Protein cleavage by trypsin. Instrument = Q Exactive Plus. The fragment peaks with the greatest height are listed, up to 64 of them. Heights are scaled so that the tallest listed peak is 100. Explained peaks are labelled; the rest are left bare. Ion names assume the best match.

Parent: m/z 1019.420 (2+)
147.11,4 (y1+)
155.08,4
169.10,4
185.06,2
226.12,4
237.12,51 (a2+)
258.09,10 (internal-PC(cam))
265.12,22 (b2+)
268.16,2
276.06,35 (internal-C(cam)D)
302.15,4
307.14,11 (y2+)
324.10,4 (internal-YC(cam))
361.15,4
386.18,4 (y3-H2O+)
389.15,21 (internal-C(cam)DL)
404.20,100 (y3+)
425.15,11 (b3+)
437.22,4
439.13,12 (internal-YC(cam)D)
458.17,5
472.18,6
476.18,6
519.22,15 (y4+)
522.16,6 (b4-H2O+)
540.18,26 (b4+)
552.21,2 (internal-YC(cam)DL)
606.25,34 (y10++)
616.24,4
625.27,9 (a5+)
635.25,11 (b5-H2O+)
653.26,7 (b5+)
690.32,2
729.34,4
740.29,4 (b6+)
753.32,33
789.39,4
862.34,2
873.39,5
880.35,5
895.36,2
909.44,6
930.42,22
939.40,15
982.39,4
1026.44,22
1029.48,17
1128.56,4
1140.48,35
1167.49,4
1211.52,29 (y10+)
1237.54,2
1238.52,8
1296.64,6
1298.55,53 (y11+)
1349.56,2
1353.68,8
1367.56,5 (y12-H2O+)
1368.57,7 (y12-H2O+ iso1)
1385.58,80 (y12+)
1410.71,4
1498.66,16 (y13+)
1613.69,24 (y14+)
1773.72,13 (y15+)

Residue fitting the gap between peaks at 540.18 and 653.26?
The separation is 113.08, consistent with leucine or isoleucine (L/I) at residue mass 113.08.

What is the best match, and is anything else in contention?
TYC(cam)DLSSSNGWFTDPC(cam)K
Confidence: secure, 99%